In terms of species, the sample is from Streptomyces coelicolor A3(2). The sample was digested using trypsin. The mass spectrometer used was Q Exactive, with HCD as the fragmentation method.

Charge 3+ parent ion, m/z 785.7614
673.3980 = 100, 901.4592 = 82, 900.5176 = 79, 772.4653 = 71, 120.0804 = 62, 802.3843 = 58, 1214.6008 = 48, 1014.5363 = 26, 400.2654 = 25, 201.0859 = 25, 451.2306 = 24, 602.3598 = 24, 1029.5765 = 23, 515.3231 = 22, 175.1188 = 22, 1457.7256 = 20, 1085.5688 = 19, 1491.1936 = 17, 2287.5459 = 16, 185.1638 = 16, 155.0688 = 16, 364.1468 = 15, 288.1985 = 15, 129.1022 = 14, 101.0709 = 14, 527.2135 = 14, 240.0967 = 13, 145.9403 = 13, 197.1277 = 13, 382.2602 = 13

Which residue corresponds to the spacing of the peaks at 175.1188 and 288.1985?
Spacing 113.0797 -> leucine or isoleucine (L/I), residue mass 113.0841.

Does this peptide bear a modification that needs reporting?
Modifications to report: none.

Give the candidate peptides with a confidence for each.
RGTGLEGMVLAELQQVASGLGIR (99%)

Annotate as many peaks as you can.
101.0709: immonium Q, 175.1188: y1, 201.0859: AE internal, 288.1985: y2, 451.2306: b9++, 515.3231: y5, 602.3598: y6, 673.3980: y7, 772.4653: y8, 802.3843: b8, 900.5176: y9, 901.4592: b9, 1014.5363: b10, 1085.5688: b11, 1214.6008: b12

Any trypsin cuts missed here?
1, C-terminal to R1.

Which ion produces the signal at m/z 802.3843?
For m/z 802.3843, the assignment is b8: the first 8 residues (RGTGLEGM), charge 1+.

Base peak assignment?
The peak at m/z 673.3980 comes from y7, that is, the last 7 residues (ASGLGIR), charge 1+.

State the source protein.
Transcription termination factor Rho (rho, Q8CJR6), residues 36 to 58.